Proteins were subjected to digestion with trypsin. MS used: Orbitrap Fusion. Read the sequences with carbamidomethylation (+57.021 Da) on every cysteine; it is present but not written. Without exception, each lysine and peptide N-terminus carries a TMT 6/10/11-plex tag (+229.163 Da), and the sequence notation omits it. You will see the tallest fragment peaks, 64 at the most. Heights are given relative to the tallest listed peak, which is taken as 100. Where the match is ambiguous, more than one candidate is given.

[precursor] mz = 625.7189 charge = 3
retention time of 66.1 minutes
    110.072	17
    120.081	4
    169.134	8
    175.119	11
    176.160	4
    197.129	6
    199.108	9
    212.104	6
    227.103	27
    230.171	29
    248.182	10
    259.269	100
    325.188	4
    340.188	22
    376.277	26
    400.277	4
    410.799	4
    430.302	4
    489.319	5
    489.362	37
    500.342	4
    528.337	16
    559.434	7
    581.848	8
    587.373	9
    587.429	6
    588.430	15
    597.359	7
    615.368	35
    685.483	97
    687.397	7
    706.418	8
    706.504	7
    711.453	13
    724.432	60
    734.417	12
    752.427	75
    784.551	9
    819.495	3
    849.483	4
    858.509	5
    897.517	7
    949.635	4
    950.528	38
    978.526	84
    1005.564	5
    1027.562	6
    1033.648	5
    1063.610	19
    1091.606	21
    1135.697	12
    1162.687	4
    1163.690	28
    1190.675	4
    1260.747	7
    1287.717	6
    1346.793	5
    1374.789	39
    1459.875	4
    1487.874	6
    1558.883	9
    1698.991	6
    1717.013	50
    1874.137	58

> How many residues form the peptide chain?
13 residues in total.

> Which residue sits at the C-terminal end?
Lysine [K].

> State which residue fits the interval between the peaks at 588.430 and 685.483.
They sit 97.053 apart, and that matches proline (P) (residue mass 97.053).

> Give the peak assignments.
y1 +K (376.277), y2 +L (489.362), y3 +V (588.430), y4 +P (685.483), y5 +V (784.551), b2 +LG (400.277), b3 +Q (528.337), b4 +S (615.368), b5 +H (752.427), b6 +P (849.483), b7 +E (978.526), b8 +L (1091.606), b9 +V (1190.675), b4-H2O (597.359), b5-H2O (734.417), a3 (500.342), a4 (587.373), a5 (724.432), a7 (950.528), a8 (1063.610), internal VP-CO (169.134), internal VP (197.129), internal PE-CO (199.108), internal PE (227.103), internal PEL (340.188), imm H (110.072), cleaved tag (230.171)

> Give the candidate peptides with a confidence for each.
LGQSHPELVPVLK (99%)
Further peaks fit a co-eluting peptide: KFLEGEPNIVIR, 3+, precursor 625.05. Ions: y1 (175.119), y6 (711.453), y8 (897.517), b5 (1033.648), b6 (1162.687)